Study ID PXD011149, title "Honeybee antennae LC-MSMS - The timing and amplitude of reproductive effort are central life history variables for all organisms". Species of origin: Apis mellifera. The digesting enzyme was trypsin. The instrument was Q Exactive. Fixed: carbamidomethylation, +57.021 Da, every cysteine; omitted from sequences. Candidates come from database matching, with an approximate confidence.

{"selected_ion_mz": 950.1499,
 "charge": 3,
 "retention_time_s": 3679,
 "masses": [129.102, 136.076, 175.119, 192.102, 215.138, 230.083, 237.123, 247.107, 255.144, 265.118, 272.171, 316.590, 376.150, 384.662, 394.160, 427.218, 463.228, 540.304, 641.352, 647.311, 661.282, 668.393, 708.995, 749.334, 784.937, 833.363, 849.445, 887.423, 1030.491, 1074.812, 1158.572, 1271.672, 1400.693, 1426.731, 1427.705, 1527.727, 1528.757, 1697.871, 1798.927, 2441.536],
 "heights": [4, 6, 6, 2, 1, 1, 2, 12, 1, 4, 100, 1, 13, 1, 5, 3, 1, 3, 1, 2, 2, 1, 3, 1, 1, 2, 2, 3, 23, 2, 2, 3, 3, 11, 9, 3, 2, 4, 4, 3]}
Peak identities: y2 at 272.171; y9 at 1030.491; b3-H2O at 376.150; b2-H2O at 247.107; imm. Y at 136.076; y1 at 175.119; b3 at 394.160; b2 at 265.118; y16 at 1798.927; y15 at 1697.871; y12 at 1400.693; internal PSIE at 427.218; y11 at 1271.672; internal PSIEL at 540.304; a2 at 237.123; y10 at 1158.572; b6-NH3 at 661.282; y15 2+ at 849.445; y5 at 647.311; b8-NH3 at 833.363; b7 at 749.334; y2-NH3 at 255.144; internal PSIELK at 668.393; internal IT at 215.138
Putative peptide: YTELGNATSITPSIELKPNTAPYDPR
Estimated probability: 90%
PTMs: none; Elemental formula: C126H198N32O43; Calculated monoisotopic mass: 2847.4291 Da; Intensity explained: 81%; Backbone bonds with an ion: 12 of 25; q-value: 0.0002; Protein's organism: Apis mellifera; Precursor neutral mass: 2847.428 Da; Order not shown by the fragments: Y1-T2, L4-A7, T8-I10, P12-I14, P18-A21, P22-D24